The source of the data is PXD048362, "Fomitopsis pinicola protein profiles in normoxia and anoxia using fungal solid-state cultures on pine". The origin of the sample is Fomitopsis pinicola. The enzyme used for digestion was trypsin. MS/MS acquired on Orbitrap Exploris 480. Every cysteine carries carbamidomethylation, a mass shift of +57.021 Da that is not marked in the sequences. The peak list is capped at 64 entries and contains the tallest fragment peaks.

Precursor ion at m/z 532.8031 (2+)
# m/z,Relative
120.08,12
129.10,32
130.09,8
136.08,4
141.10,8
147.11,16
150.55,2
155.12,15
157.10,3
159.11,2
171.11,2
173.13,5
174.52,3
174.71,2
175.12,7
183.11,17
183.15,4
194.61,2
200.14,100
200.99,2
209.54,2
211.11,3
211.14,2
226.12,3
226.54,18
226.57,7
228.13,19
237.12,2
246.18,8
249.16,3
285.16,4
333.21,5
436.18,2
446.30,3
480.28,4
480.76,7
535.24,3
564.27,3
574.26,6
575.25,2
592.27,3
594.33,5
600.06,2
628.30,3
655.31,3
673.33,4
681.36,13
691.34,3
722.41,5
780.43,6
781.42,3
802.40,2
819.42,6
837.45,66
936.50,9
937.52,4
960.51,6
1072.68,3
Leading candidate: KVDFESLVK 99%
PTMs: none; Theoretical neutral mass: 1063.5914 Da; Mass error: +0.3 ppm; Share of listed intensity explained: 21%; Backbone bonds with an ion: 5 of 8; Source protein: GDP-mannose 4,6-dehydratase (FOMPIDRAFT_1122381, S8EB76); Neutral mass: 1063.592 Da; Order taken from the database: V2-D3, F4-E5, S6-L7
Assignments: imm(F) 120.08, y1-H2O 129.10, y1-NH3 130.09, y1 147.11, b2-NH3 211.14, b4-NH3++ 237.12, y2 246.18, y4 446.30, y6 722.41, b7-NH3 802.40, b7 819.42, y8 936.50
Probably mixed in: NIGVSNFSVK (2+), giving b2 228.13, b3 285.16, y3 333.21, y4 480.28, y5 594.33, y6 681.36, y7 780.43, y8 837.45